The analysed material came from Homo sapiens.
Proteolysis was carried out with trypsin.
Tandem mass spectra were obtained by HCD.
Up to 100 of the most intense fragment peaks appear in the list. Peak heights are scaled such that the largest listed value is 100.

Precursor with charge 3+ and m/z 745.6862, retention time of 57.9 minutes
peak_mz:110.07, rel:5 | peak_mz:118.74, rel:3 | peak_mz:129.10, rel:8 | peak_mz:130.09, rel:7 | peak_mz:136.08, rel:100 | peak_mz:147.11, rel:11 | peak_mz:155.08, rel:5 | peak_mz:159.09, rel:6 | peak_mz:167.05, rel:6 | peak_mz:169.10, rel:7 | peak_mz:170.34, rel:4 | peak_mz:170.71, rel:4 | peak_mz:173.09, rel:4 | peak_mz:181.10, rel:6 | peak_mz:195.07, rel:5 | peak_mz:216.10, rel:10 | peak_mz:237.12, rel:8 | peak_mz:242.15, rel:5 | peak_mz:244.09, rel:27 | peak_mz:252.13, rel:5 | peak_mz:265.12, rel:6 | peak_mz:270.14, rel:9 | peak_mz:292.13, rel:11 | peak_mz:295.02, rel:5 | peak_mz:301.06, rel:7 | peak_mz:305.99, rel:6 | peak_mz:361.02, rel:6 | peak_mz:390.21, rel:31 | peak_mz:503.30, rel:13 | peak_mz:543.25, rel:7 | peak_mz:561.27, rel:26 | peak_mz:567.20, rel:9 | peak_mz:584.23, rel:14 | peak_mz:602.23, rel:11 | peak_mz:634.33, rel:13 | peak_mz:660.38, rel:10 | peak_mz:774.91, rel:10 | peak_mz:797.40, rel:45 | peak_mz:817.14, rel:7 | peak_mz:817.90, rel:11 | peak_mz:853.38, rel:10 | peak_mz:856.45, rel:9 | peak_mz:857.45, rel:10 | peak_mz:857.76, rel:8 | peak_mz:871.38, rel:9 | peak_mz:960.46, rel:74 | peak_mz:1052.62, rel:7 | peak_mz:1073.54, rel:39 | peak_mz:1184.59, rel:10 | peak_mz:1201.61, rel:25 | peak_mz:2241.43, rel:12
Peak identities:
- y1 +K, 147.11
- y3 +GW, 390.21
- y4 +I, 503.30
- y5 +M, 634.33
- y6 +Y, 797.40
- y7 +Y, 960.46
- y8 +I, 1073.54
- y9 +Q, 1201.61
- b2 +NE, 244.09
- b6, 602.23
- b9 +PAT, 871.38
- y1-H2O, 129.10
- y1-NH3, 130.09
- y9-NH3, 1184.59
- b6-H2O, 584.23
- b9-H2O, 853.38
- a2, 216.10
- int. AT-H2O, 155.08
- int. PA, 169.10
- int. AT, 173.09
- int. TY-CO, 237.12
- int. QI, 242.15
- int. PAT-H2O, 252.13
- int. TY, 265.12
- int. PAT, 270.14
- int. YQ, 292.13
- int. PATYQ, 561.27
- imm Y, 136.08
- imm W, 159.09
Peptide call: NEDGSVPATYQIYYMIGWK
Reliability: very high, 99%
Calculated mass: 2234.0354 Da; Organism: Homo sapiens